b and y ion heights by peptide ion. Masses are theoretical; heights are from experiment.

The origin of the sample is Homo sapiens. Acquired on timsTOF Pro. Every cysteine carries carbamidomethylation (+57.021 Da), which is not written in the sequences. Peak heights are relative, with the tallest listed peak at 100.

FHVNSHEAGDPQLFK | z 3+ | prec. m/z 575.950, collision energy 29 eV
285.135 [46] = b_2
294.181 [33] = y_2
361.672 [43] = b_6++
384.203 [32] = b_3
407.265 [28] = y_3
426.193 [40] = b_7++
461.712 [35] = b_8++
490.223 [32] = b_9++
498.246 [30] = b_4
547.736 [100] = b_10++
571.285 [48] = y_10++
585.278 [52] = b_5
596.263 [36] = b_11++
614.801 [14] = y_11++
632.377 [61] = y_5
660.292 [23] = b_12++
671.823 [42] = y_12++
716.834 [36] = b_13++
721.357 [55] = y_13++
722.337 [32] = b_6
747.404 [33] = y_6
789.887 [28] = y_14++
804.425 [11] = y_7
875.462 [39] = y_8
1004.505 [19] = y_9
1094.465 [5] = b_10
1141.564 [6] = y_10

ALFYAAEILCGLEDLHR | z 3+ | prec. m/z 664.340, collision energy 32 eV
312.178 [30] = y_2
332.197 [50] = b_3
425.262 [34] = y_3
495.260 [27] = b_4
500.237 [33] = y_8++
540.289 [78] = y_4
556.779 [66] = y_9++
566.297 [33] = b_5
613.322 [48] = y_10++
637.334 [50] = b_6
669.331 [57] = y_5
677.843 [60] = y_11++
713.361 [64] = y_12++
748.880 [60] = y_13++
766.377 [36] = b_7
782.416 [34] = y_6
830.412 [40] = y_14++
839.437 [47] = y_7
879.461 [19] = b_8
903.946 [60] = y_15++
999.468 [100] = y_8
1112.552 [20] = y_9
1225.636 [19] = y_10
1354.678 [22] = y_11
1425.715 [35] = y_12

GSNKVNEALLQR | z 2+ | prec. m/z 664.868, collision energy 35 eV
259.104 [12] = b_3
303.178 [18] = y_2
387.199 [18] = b_4
416.262 [33] = y_3
486.267 [100] = b_5
529.346 [25] = y_4
600.310 [21] = b_6
600.383 [44] = y_5
729.353 [14] = b_7
729.425 [11] = y_6
800.390 [14] = b_8
843.468 [71] = y_7
913.474 [6] = b_9
942.537 [57] = y_8
1026.558 [11] = b_10
1154.616 [13] = b_11

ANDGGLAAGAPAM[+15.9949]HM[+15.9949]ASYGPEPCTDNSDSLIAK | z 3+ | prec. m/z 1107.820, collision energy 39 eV
218.150 [100] = y_2
528.241 [57] = b_6
531.350 [13] = y_5
773.856 [57] = y_14++
966.464 [37] = b_12
1001.425 [48] = b_21++
1262.543 [56] = y_23++
1362.091 [70] = y_26++
1454.151 [87] = y_28++